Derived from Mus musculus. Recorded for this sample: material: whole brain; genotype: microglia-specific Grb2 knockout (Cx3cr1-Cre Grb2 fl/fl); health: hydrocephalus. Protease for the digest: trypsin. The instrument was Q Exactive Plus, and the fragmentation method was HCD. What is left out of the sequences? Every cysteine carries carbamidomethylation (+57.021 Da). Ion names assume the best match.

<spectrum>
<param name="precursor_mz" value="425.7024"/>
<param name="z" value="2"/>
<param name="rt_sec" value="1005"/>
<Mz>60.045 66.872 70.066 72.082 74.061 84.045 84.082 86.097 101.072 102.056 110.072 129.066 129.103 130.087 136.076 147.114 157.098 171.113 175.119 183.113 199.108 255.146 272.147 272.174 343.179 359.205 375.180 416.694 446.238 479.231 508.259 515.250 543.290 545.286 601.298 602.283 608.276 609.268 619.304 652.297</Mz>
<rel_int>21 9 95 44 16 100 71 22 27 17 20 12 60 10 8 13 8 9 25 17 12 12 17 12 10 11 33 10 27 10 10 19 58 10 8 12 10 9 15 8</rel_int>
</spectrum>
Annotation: immonium P 70.066 | a1+ 74.061 | immonium E-H2O 84.045 | immonium K-NH3 84.082 | immonium E 102.056 | y1-H2O+ 129.103 | y1-NH3+ 130.087 | y1+ 147.114 | a2+ 171.113 | b2+ 199.108 | y7-CH4SO++ 343.179 | y7++ 375.180 | prec-H2O++ 416.694 | y6+ 652.297
Call: TPETAM(ox)GK [90%]
Mods: oxidation on M6
Formula: C34H59N9O14S
Theoretical neutral mass: 849.3902 Da
Backbone bonds with an ion: 3 of 7
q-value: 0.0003
Source protein: Neutral amino acid transporter A (Slc1a4, O35874)
Measured neutral mass: 849.390 Da
Probable second peptide in the scan: KPSSDSQPSSPR (3+), giving y1+ 175.119 | y2+ 272.174 | y3+ 359.205 | y4+ 446.238 | b5+ 515.250 | y5+ 543.290